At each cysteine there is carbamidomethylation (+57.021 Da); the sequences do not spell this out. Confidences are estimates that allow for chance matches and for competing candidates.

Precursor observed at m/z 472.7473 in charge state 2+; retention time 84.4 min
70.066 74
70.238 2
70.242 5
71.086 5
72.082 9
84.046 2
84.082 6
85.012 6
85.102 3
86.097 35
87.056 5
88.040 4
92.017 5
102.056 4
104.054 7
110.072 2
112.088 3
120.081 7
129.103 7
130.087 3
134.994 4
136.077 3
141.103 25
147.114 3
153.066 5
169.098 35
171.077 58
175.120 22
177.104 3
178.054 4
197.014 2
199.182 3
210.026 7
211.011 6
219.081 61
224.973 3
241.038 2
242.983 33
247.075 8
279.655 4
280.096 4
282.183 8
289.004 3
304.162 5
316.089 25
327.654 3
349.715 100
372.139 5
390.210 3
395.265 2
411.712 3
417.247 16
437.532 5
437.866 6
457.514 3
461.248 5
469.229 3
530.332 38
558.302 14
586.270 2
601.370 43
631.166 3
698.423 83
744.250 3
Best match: DMPALLER - very strong, 99%
Modified residues: none | Calculated monoisotopic mass: 943.4797 Da | Precursor error: +0.4 ppm | Intensity explained: 66% | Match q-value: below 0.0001 | Residues the ladder does not order: D1-M2
Ions assigned:
m/z 70.066: imm. P
m/z 84.046: imm. E-H2O
m/z 86.097: imm. L/I
m/z 88.040: a1
m/z 102.056: imm. E
m/z 104.054: imm. M
m/z 112.088: imm. R-NH3
m/z 141.103: int. PA-CO
m/z 169.098: int. PA
m/z 175.120: y1
m/z 219.081: a2
m/z 247.075: b2
m/z 282.183: int. PAL
m/z 304.162: y2
m/z 349.715: y6^2
m/z 395.265: int. PALL
m/z 417.247: y3
m/z 530.332: y4
m/z 601.370: y5
m/z 698.423: y6

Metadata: Enzymatic digestion was performed using trypsin. The mass spectrometer used for acquisition was Q Exactive.